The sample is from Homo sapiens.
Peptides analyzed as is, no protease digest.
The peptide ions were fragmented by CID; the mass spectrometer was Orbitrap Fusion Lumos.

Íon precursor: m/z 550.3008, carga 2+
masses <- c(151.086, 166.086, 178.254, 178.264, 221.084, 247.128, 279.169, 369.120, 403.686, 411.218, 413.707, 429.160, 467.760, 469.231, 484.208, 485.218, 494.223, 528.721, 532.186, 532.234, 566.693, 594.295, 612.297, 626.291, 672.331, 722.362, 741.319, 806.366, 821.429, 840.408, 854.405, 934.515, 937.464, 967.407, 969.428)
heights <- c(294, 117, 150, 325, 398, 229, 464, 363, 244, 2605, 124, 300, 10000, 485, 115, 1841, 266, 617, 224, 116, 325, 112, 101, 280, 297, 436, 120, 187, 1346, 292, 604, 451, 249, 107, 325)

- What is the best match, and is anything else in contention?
  1. HYPPVQVLF [0.99]

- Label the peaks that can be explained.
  [(166.086, "y1"), (279.169, "y2"), (594.295, "b5"), (722.362, "b6"), (821.429, "b7"), (411.218, "b7²⁺"), (934.515, "b8"), (467.760, "b8²⁺")]

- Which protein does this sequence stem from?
  DNA mismatch repair protein Msh6 (MSH6, P52701), residues 588 to 596.

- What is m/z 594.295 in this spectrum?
  m/z 594.295 is labelled b5, which refers to the first 5 residues (HYPPV), charge 1+.